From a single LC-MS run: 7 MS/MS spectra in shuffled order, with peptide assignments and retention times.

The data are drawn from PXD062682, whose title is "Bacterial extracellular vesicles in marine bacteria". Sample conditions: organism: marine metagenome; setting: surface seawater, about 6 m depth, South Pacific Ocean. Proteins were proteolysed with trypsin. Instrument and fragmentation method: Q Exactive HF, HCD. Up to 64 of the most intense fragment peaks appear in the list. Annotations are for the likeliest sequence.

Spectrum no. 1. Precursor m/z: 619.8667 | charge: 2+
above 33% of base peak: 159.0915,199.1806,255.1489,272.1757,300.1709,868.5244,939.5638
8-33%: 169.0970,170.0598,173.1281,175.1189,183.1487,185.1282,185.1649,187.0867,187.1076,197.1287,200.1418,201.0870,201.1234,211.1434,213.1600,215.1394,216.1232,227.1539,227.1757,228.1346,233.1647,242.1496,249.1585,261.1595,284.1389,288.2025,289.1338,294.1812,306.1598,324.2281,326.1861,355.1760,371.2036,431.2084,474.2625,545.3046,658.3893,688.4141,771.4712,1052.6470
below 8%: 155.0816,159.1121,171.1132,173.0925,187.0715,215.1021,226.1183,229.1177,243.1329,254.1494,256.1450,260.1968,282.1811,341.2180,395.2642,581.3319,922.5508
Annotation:
y1 +R: 175.1189
y2 +I: 288.2025
y4 +GE: 474.2625
y5 +A: 545.3046
y6 +L: 658.3893
y7 +L: 771.4712
y8 +P: 868.5244
y9 +A: 939.5638
y10 +L: 1052.6470
b2 +WL: 300.1709
b3 +A: 371.2036
a2: 272.1757
int. AP: 169.0970
int. PL-CO: 183.1487
int. LA: 185.1282
int. GE: 187.0715
int. LL-CO: 199.1806
int. PL: 211.1434
int. EI-CO: 215.1394
int. LL: 227.1757
int. LAG: 242.1496
int. EI: 243.1329
int. LAP: 282.1811
int. PLL: 324.2281
int. LAPL: 395.2642
int. PLLAGE: 581.3319
imm(W): 159.0915
Candidate peptides:
1. WLAPLLAGEIR (prob. 99%)
Recorded at 68.2 min

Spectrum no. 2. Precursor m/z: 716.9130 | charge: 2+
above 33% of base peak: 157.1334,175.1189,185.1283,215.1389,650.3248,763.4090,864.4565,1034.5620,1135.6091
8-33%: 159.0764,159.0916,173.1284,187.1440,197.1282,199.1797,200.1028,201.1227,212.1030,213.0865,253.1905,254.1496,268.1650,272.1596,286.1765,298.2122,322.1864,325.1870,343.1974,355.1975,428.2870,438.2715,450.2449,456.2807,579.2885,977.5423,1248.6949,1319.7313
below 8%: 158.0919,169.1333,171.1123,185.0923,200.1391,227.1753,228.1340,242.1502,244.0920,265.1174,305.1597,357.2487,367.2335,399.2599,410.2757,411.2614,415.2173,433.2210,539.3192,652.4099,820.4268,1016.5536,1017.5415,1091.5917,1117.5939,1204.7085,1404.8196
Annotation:
y1 +R: 175.1189
y2 +F: 322.1864
y3 +Q: 450.2449
y4 +E: 579.2885
y5 +A: 650.3248
y6 +L: 763.4090
y7 +T: 864.4565
y8 +L: 977.5423
y9 +G: 1034.5620
y10 +T: 1135.6091
y11 +L: 1248.6949
y12 +A: 1319.7313
b2 +IA: 185.1283
b3 +L: 298.2122
b4 +T: 399.2599
b5 +G: 456.2807
y1-NH3: 158.0919
y2-NH3: 305.1597
y3-NH3: 433.2210
y9-H2O: 1016.5536
y9-NH3: 1017.5415
y10-H2O: 1117.5939
b5-H2O: 438.2715
a2: 157.1334
a5: 428.2870
int. TG: 159.0764
int. GL: 171.1123
int. LT-CO: 187.1440
int. LT-H2O: 197.1282
int. LT: 215.1389
int. LTG-H2O: 254.1496
int. ALT-H2O: 268.1650
int. LTG: 272.1596
int. ALT: 286.1765
int. ALTG: 343.1974
int. TLAE: 415.2173
Candidate peptides:
1. IALTGLTLAEQFR (prob. 99%)
Recorded at 66.7 min

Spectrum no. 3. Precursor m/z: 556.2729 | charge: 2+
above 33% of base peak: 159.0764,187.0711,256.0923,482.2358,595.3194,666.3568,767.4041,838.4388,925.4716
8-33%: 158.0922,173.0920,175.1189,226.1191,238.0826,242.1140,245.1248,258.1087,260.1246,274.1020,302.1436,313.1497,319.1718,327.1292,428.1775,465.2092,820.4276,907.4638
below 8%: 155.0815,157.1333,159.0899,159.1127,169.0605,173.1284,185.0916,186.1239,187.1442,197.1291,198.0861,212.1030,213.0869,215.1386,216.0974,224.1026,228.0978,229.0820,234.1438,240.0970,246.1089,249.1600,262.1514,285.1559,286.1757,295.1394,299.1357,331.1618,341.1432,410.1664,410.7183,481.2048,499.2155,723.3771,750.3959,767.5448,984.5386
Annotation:
y1 +R: 175.1189
y2 +S: 262.1514
y3 +G: 319.1718
y4 +Y: 482.2358
y5 +I: 595.3194
y6 +A: 666.3568
y7 +T: 767.4041
y8 +A: 838.4388
y9 +S: 925.4716
b2 +DA: 187.0711
b3 +S: 274.1020
y1-NH3: 158.0922
y2-NH3: 245.1248
y3-NH3: 302.1436
y4-NH3: 465.2092
y8-H2O: 820.4276
y8-H2O^2: 410.7183
y9-H2O: 907.4638
b2-H2O: 169.0605
b3-H2O: 256.0923
b4-H2O: 327.1292
b5-H2O: 428.1775
b6-H2O: 499.2155
a2: 159.0764
a3: 246.1089
int. AT-H2O: 155.0815
int. AT: 173.0920
int. SAT-H2O: 242.1140
int. SAT: 260.1246
int. TAI: 286.1757
int. ASAT: 331.1618
Candidate peptides:
1. DASATAIYGSR (prob. 98%)
Recorded at 42.4 min

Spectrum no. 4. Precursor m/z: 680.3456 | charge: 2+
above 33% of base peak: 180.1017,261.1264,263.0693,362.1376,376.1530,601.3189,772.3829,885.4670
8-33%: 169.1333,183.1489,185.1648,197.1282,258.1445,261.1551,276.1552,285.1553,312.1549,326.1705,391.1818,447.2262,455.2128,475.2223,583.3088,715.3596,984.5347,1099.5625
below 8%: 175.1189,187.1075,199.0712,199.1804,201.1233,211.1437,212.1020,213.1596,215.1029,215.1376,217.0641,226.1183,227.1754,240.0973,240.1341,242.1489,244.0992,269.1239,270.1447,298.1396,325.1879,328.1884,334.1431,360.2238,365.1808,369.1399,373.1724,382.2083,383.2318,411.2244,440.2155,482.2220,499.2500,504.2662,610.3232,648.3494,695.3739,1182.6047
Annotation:
y2 +EK: 276.1552
y3 +D: 391.1818
y4 +I: 504.2662
y5 +P: 601.3189
y6 +N: 715.3596
y7 +G: 772.3829
y8 +L: 885.4670
y9 +V: 984.5347
y10 +D: 1099.5625
b2 +IM[Oxidation]: 261.1264
b3 +D: 376.1530
b4 +V: 475.2223
y2-H2O: 258.1445
y3-H2O: 373.1724
y5-H2O: 583.3088
y11-CH4SO: 1182.6047
b2-CH4SO: 197.1282
b3-CH4SO: 312.1549
b4-CH4SO: 411.2244
b7-CH4SO: 695.3739
a4: 447.2262
p-CH4SO^2: 648.3494
int. PI-CO: 183.1489
int. VL-CO: 185.1648
int. DV-CO: 187.1075
int. PI: 211.1437
int. NP: 212.1020
int. VL: 213.1596
int. DV: 215.1029
int. M[Oxidation]D: 263.0693
int. GNP: 269.1239
int. LGN: 285.1553
int. NPI: 325.1879
int. PID: 326.1705
int. DVL: 328.1884
int. M[Oxidation]DV: 362.1376
int. LGNP: 382.2083
int. NPID: 440.2155
int. PIDE: 455.2128
Candidate peptides:
1. IM[Oxidation]DVLGNPIDEK (prob. 99%)
Recorded at 52.8 min

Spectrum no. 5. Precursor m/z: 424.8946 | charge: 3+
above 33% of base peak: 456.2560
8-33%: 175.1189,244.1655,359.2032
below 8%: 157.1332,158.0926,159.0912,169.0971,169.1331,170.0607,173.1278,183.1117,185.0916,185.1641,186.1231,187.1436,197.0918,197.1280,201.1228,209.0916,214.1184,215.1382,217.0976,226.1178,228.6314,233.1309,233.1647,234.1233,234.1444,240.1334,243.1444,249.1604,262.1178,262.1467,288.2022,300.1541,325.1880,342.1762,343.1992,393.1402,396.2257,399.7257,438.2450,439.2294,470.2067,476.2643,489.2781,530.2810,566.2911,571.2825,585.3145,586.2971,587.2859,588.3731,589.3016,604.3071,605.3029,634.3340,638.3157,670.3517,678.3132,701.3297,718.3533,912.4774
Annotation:
y1 +R: 175.1189
y3 +PS: 359.2032
y4 +P: 456.2560
y4^2: 228.6314
y5 +D: 571.2825
y6 +V: 670.3517
y7^2 +K: 399.7257
y9^2 +FN: 530.2810
b2 +VN: 214.1184
y1-NH3: 158.0926
y3-NH3: 342.1762
y4-H2O: 438.2450
y4-NH3: 439.2294
b2-NH3: 197.0918
b5-H2O: 585.3145
b5-NH3: 586.2971
a2: 186.1231
int. PS: 185.0916
int. NF-CO: 234.1233
int. NK: 243.1444
int. NF: 262.1178
int. KVD: 343.1992
int. FNKV: 489.2781
Candidate peptides:
1. VNFNKVDPPSR (prob. 99%)
Recorded at 39.8 min

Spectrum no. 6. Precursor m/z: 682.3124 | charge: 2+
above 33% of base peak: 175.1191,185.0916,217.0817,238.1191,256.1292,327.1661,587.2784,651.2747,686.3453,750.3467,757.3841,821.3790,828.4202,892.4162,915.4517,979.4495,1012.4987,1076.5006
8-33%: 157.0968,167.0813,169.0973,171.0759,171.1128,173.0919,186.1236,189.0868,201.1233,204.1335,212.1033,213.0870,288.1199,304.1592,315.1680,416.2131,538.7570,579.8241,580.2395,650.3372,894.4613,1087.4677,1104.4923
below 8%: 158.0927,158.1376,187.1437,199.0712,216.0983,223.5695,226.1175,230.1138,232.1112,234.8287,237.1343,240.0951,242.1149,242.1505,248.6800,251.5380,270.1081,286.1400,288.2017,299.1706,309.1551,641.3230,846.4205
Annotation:
y1 +R: 175.1191
y2 +E: 304.1592
y4 +EM[Oxidation]: 580.2395
y5 +A: 651.2747
y6 +V: 750.3467
y7 +A: 821.3790
y8 +A: 892.4162
y9 +S: 979.4495
y10 +P: 1076.5006
y10^2: 538.7570
b2 +TD: 217.0817
b3 +A: 288.1199
y1-NH3: 158.0927
y5-CH4SO: 587.2784
y6-CH4SO: 686.3453
y7-CH4SO: 757.3841
y8-CH4SO: 828.4202
y9-CH4SO: 915.4517
y10-CH4SO: 1012.4987
b2-H2O: 199.0712
b3-H2O: 270.1081
a2: 189.0868
int. PS-CO: 157.0968
int. PS-H2O: 167.0813
int. AP: 169.0973
int. AV: 171.1128
int. PS: 185.0916
int. SAA-H2O: 212.1033
int. SAA: 230.1138
int. APS-H2O: 238.1191
int. AAV: 242.1505
int. APS: 256.1292
int. APSA: 327.1661
Candidate peptides:
1. TDAPSAAVAEM[Oxidation]ER (prob. 99%)
Recorded at 39.2 min

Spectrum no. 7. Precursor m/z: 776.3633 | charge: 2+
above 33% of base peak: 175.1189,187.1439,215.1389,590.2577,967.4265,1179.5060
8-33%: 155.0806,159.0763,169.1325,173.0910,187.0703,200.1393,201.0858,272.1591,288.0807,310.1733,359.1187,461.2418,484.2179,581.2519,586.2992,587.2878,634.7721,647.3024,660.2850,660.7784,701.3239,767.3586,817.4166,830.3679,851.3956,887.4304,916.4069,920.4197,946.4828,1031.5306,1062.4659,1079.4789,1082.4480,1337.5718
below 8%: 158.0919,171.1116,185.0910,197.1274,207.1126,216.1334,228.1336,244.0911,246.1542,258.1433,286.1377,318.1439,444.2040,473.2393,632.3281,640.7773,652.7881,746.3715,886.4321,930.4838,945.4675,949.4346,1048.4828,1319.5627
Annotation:
y1 +R: 175.1189
y4 +TYF: 586.2992
y5 +D: 701.3239
y6 +E: 830.3679
y7 +H: 967.4265
y7^2: 484.2179
y8 +D: 1082.4480
y9 +P: 1179.5060
y9^2: 590.2577
y10^2 +T: 640.7773
y11 +G: 1337.5718
b2 +TI: 215.1389
b3 +G: 272.1591
b8: 851.3956
y1-NH3: 158.0919
y9-H2O^2: 581.2519
y11-H2O: 1319.5627
y11-H2O^2: 660.2850
y11-NH3^2: 660.7784
b2-H2O: 197.1274
a2: 187.1439
p-H2O^2: 767.3586
int. GT: 159.0763
int. IG: 171.1116
Candidate peptides:
1. TIGTPDHEDTYFR (prob. 90%)
Recorded at 45.0 min